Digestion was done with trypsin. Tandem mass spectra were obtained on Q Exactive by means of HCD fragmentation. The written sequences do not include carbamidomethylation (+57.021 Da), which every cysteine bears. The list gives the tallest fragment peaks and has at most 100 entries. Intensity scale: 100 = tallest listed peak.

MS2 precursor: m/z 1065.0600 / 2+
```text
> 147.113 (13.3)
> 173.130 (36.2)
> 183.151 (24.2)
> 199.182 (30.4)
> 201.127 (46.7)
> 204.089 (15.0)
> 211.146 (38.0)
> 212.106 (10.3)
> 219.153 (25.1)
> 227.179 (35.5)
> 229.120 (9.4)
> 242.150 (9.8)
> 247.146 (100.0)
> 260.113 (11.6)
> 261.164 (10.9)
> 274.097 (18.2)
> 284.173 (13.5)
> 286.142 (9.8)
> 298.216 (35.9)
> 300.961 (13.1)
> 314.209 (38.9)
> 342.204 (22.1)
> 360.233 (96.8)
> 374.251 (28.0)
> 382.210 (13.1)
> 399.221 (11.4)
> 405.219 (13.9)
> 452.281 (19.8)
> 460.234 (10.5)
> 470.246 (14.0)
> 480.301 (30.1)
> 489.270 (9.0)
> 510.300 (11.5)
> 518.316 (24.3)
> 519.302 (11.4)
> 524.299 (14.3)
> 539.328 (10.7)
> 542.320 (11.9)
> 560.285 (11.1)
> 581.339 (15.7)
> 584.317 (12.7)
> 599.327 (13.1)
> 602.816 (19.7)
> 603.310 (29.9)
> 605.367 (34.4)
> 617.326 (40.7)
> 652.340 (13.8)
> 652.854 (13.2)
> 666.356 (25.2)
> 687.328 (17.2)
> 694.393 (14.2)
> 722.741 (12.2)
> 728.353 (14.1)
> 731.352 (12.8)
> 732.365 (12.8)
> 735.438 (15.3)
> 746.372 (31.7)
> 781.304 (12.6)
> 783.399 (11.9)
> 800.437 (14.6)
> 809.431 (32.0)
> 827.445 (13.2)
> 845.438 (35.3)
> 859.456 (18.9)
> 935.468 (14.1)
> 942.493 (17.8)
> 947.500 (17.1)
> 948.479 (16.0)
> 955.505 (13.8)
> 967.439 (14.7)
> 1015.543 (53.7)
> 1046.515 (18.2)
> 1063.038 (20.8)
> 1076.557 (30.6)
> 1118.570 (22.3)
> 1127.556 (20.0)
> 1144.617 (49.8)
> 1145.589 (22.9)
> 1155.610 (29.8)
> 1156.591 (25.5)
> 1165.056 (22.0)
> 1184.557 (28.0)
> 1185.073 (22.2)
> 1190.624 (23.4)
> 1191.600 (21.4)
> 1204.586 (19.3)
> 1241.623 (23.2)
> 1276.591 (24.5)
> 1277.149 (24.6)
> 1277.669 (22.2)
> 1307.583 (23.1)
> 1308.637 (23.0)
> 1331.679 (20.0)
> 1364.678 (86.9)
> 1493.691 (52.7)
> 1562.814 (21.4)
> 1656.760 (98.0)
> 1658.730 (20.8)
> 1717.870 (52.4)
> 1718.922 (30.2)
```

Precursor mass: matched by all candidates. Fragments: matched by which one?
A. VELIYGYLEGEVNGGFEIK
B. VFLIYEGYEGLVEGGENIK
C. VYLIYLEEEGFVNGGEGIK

Chosen: B (VFLIYEGYEGLVEGGENIK).

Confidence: 99%
Marked peaks:
- y1, 147.113
- a2, 219.153
- b2, 247.146
- int. VEG, 286.142
- int. LVE, 342.204
- b3, 360.233
- y6, 617.326
- y7-H2O, 728.353
- y7, 746.372
- y8, 845.438
- y10, 1015.543
- y11-NH3, 1127.556
- y13, 1364.678
- y14, 1493.691
- y15, 1656.760